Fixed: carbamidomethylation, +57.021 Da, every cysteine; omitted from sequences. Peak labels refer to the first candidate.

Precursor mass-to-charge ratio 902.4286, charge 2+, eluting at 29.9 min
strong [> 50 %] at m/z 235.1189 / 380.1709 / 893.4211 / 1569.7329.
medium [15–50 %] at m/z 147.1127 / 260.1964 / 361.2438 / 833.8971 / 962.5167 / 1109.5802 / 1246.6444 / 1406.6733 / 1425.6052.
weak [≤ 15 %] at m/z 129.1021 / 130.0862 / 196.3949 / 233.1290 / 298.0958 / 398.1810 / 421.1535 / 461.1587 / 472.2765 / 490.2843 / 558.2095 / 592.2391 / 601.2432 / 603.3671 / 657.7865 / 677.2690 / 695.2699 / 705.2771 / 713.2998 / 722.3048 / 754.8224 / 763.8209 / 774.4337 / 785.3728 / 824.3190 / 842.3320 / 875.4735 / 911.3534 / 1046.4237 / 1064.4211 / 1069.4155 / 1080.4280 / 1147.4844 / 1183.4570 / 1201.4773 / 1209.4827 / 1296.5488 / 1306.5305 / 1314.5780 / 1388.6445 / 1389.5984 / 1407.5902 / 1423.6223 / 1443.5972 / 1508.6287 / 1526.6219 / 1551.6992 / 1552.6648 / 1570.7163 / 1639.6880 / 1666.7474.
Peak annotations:
mz,ion
147.1127,y1 +K
260.1964,y2 +L
361.2438,y3 +T
490.2843,y4 +E
603.3671,y5 +L
774.4337,y7 +GN
875.4735,y8 +T
962.5167,y9 +S
1109.5802,y10 +F
1246.6444,y11 +H
1406.6733,y12 +C
1569.7329,y13 +Y
785.3728,y13++
833.8971,y14++ +P
235.1189,b2 +HP
398.1810,b3 +Y
558.2095,b4 +C
695.2699,b5 +H
842.3320,b6 +F
1201.4773,b10
601.2432,b10++
1314.5780,b11 +L
657.7865,b11++
1443.5972,b12 +E
722.3048,b12++
129.1021,y1-H2O
130.0862,y1-NH3
472.2765,y4-H2O
1388.6445,y12-H2O
1551.6992,y13-H2O
380.1709,b3-H2O
677.2690,b5-H2O
824.3190,b6-H2O
911.3534,b7-H2O
1069.4155,b9-H2O
1183.4570,b10-H2O
592.2391,b10-H2O++
1296.5488,b11-H2O
1425.6052,b12-H2O
713.2998,b12-H2O++
1526.6219,b13-H2O
763.8209,b13-H2O++
893.4211,p-H2O++
298.0958,int(CH)
421.1535,int(PYC)
461.1587,int(YCH)
705.2771,int(PYCHF)
Candidate peptides:
  HPYCHFSTGNLETLK	99%
Mods: only the fixed ones
Theoretical neutral mass: 1802.8410 Da
Error: +0.9 ppm
Source protein: Uncharacterized protein (SMACR_12071, A0A8S8ZY69)
Location: 391-405
Residues the ladder does not order: G9-N10

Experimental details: Taxon: Sordaria macrospora. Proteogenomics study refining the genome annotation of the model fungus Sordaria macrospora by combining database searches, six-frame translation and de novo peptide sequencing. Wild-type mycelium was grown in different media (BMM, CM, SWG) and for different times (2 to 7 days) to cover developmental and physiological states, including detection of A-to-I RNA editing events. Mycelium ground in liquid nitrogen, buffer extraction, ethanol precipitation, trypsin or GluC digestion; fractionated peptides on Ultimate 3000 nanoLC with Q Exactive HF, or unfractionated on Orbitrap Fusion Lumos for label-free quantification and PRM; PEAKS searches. The sample: strain: R19027 (wild type); genotype: wild type; genome: PRJNA391581; material: mycelium; time: 7 days; medium: BMM liquid medium; method: trypsin digestion, pH 8. The peptides come from proteins digested with trypsin.